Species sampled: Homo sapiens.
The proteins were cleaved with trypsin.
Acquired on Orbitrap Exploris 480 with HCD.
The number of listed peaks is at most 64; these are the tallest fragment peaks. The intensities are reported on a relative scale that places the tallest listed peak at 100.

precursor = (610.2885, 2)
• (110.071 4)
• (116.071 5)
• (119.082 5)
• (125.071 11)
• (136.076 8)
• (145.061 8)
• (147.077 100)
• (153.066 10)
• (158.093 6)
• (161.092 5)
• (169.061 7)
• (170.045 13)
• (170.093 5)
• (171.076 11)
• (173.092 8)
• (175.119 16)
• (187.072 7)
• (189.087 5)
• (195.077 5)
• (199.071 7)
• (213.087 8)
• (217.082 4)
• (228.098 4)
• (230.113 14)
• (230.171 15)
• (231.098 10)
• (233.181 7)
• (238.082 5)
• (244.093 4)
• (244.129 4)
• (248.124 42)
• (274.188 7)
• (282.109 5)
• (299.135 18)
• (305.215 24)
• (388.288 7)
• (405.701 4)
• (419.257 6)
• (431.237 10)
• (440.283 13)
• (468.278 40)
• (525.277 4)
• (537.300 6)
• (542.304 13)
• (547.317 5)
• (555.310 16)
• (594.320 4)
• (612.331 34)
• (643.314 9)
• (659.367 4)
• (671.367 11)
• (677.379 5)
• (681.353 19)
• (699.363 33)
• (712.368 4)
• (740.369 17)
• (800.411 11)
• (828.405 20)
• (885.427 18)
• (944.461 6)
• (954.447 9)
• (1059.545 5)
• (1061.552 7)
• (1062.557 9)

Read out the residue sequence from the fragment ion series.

For precursor m/z 610.2885 and charge 2+: neutral mass 1218.562 Da.

From the N-terminus, the b series, with one proton (1.007) as its origin:
b1 468.278: +467.271 = Y with the terminal +304.21
b2 555.310: +87.032 = S
b3 612.331: +57.021 = G
b4 699.363: +87.032 = S
b5 828.405: +129.042 = E
b6 885.427: +57.022 = G
Last b -> MH+ - H2O (whole peptide): 316.13 = residues left unassigned

Together the steps give (tmtpro)-YSGSEG{316.13}, with each open stretch written as its mass.

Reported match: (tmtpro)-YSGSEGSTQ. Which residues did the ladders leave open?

- STQ: calculated 316.138, observed 316.13
The peptide's calculated mass is 1218.569 Da.

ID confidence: 99%
Explained peaks:
y1: 147.08
y2: 248.12
b1: 468.28
b3: 612.33
b4: 699.36
whole tag: 305.22
b5: 828.41
b4-H2O: 681.35
b6: 885.43
b2: 555.31
y2-H2O: 230.11
a1: 440.28
a5: 800.41
a4: 671.37
internal ST-H2O: 171.08
y2-NH3: 231.10
b7-H2O: 954.45
internal SG: 145.06
Imm-Y: 136.08
internal SE-H2O: 199.07
internal EG: 187.07
internal EG-H2O: 169.06
b2-H2O: 537.30
internal ST-CO: 161.09
internal ST: 189.09
b3-H2O: 594.32
internal SE: 217.08